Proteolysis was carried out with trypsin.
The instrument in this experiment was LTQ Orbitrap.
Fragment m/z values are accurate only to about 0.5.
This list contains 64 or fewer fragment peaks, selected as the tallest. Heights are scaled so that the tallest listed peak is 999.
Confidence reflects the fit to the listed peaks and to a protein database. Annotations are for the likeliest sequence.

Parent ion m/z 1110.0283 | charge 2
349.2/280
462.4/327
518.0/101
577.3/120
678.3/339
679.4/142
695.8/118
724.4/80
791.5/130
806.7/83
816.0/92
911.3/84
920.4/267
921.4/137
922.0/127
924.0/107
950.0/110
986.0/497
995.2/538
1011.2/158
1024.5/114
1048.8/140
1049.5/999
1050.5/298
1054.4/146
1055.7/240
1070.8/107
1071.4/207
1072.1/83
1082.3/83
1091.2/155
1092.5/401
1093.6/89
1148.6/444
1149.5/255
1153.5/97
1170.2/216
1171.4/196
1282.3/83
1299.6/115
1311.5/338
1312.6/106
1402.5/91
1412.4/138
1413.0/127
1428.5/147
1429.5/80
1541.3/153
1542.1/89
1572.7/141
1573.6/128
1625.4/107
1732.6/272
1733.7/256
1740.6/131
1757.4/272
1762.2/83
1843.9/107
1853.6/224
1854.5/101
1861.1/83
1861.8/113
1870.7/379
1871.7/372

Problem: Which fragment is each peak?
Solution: 1049.5 [y9], 995.2 [y16 2+], 986.0 [y16-H2O 2+], 1148.6 [y10], 1870.7 [b15], 1871.7 [b15 iso1], 678.3 [y6], 1311.5 [y11], 462.4 [y4], 1050.5 [y9 iso1], 349.2 [y3], 1732.6 [y14], 920.4 [y8], 1733.7 [y14 iso1], 1149.5 [y10 iso1], 1853.6 [b15-NH3], 1170.2 [b9], 1071.4 [b8], 1428.5 [b11], 1054.4 [b8-NH3], 679.4 [y6 iso1], 1572.7 [y13], 921.4 [y8 iso1], 1740.6 [b14-NH3], 791.5 [y7], 1573.6 [y13 iso1], 577.3 [y5], 1299.6 [b10], 1625.4 [b13-NH3], 1312.6 [y11 iso1], 1854.5 [b15-NH3 iso1], 1282.3 [b10-NH3], 1429.5 [b11 iso1]

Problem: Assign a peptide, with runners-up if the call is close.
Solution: MVQQC[Carbamidomethyl]C[Carbamidomethyl]TYVEEITDLPVK[Label:13C(6)], probability 99%

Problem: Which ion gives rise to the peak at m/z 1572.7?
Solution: At m/z 1572.7 the ion is y13, which denotes the last 13 residues (CTYVEEITDLPVK), charge 1+.

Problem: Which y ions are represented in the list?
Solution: y3, y4, y5, y6, y7, y8, y9, y10, y11, y13, y14 and y16.

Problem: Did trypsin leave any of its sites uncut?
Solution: No missed cleavages.